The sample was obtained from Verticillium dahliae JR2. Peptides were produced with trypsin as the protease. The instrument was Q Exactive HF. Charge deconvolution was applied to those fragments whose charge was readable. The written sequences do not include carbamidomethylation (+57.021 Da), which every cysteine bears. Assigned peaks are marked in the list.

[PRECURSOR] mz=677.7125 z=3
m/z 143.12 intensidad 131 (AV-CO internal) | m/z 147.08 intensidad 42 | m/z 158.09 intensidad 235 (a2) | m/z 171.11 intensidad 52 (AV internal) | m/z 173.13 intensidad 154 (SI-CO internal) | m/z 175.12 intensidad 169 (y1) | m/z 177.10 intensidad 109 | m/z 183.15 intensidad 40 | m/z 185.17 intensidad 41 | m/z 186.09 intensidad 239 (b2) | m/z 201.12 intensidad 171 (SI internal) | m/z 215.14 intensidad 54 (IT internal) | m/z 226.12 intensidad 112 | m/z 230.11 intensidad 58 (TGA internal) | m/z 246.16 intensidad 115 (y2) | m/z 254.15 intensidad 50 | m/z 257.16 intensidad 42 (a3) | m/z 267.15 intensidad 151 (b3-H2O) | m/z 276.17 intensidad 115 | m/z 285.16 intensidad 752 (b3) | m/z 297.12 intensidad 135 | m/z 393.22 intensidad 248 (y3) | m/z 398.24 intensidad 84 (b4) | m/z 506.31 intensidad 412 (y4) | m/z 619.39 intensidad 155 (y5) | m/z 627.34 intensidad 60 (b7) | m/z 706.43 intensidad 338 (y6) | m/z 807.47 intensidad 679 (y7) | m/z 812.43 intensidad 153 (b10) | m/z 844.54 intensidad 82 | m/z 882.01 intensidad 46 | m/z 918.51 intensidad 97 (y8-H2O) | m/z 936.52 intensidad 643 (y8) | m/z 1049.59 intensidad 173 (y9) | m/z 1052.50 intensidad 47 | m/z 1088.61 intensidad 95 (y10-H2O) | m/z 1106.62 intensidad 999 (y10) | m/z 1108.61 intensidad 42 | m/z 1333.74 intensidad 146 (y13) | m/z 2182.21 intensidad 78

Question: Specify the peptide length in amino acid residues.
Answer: A total of 21 residues.

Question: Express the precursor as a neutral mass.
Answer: Multiplying (m/z − 1.00728) by 3 gives a neutral mass of 2030.116 Da.

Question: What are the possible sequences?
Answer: NAVITGAAGGIGLETSILFAR (99%)

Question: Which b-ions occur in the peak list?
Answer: b2, b3, b4, b7 and b10.

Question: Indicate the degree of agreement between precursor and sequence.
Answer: The calculated m/z is 677.7126, so the error is -0.2 ppm.